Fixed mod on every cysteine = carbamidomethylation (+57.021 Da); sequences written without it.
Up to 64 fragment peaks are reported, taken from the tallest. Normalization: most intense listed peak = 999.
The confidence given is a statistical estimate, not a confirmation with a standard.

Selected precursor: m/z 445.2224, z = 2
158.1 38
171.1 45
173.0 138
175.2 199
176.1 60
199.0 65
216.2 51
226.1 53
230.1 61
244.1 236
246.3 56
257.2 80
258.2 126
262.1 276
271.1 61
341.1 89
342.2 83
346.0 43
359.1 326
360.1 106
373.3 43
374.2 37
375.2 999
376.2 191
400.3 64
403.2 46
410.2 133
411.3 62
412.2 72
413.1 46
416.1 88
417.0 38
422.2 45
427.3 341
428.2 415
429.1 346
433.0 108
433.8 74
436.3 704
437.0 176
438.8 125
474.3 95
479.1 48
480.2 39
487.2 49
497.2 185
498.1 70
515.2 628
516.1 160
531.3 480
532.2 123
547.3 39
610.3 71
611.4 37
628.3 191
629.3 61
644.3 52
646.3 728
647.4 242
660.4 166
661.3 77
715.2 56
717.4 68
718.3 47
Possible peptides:
1. DGADGVISR: 99%
Modifications: none; Share of listed intensity explained: 66%; Cleavages seen: 7 of 8; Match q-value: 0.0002; Source protein: PEP-dependent dihydroxyacetone kinase, ADP-binding subunit DhaL (dhaL, P76014); Protein's organism: Escherichia coli
Explained peaks: y1-NH3 (158.1); b2 (173.0); y1 (175.2); b3-H2O (226.1); b3 (244.1); y2 (262.1); b4-H2O (341.1); b4 (359.1); b4 iso1 (360.1); y3 (375.2); y3 iso1 (376.2); b5 (416.1); precursor-H2O^2 (436.3); y4 (474.3); a6 (487.2); b6-H2O (497.2); b6-H2O iso1 (498.1); b6 (515.2); b6 iso1 (516.1); y5 (531.3); y5 iso1 (532.2); b7-H2O (610.3); b7-H2O iso1 (611.4); b7 or y6-H2O (628.3); y6 (646.3); y6 iso1 (647.4); b8 (715.2); y7 (717.4)

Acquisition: Sample from Escherichia coli. The study asks how formylation or acetylation of initiator methionines affects their oxidation and their enzymatic reduction by methionine sulfoxide reductases. These two runs appear to be in vitro assays of a formylated MobB N-terminal substrate reduced by MsrA or by MsrB. Sample details: method: C18 nanoLC, Orbitrap Fusion Lumos, positive mode, DDA CID. Cleaved with trypsin. Ion dissociation was performed by CID. MS2 resolution: low (0.5 m/z tolerance).